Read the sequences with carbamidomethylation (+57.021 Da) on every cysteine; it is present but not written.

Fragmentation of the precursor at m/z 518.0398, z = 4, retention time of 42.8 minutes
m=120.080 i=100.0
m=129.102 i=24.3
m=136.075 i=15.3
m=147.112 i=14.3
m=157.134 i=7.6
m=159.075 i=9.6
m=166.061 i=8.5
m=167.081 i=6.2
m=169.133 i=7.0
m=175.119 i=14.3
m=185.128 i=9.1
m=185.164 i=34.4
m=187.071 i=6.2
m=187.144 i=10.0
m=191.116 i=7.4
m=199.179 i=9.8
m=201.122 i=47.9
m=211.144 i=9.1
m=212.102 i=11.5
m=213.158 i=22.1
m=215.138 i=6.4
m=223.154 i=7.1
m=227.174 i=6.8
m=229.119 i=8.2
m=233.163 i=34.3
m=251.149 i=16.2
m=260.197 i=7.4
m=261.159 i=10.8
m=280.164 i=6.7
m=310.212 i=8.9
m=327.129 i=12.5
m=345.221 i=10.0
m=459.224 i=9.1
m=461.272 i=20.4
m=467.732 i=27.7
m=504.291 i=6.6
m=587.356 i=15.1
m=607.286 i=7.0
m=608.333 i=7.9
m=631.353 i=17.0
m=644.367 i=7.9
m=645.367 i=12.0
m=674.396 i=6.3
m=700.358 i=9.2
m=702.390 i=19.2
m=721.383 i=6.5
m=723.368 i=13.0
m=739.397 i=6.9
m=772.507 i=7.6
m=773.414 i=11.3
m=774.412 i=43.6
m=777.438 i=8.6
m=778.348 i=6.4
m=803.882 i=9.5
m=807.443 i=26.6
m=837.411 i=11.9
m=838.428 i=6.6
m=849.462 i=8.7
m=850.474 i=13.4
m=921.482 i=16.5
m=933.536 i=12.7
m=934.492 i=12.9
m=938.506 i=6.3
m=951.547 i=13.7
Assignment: LVDKPTPVTLAPNDFSNIK
Reliability: 99%
Formula: C94H153N23O29
Backbone bonds with an ion: 10 of 18
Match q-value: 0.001
Protein: Coatomer subunit beta (copb-1, Q9TYL9)
Location: 777-795
Fragment assignments:
120.080,imm. F
129.102,y1-H2O
147.112,y1
185.164,a2
213.158,b2
260.197,y2
327.129,int PND
459.224,y8-NH3(2+)
461.272,y4
467.732,y8(2+)
608.333,y5
723.368,y6
807.443,y15(2+)
837.411,y7
933.536,b9-H2O
951.547,b9

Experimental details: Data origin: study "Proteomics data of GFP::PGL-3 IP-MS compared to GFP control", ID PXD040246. The sample was taken from Caenorhabditis elegans. Conditions of this sample: material: embryos; treatment: heat stress (26 °C); extract: GFP-Trap immunoprecipitation. Proteolytic enzyme: trypsin. Tandem mass spectra were obtained on Orbitrap Exploris 480 by means of HCD fragmentation.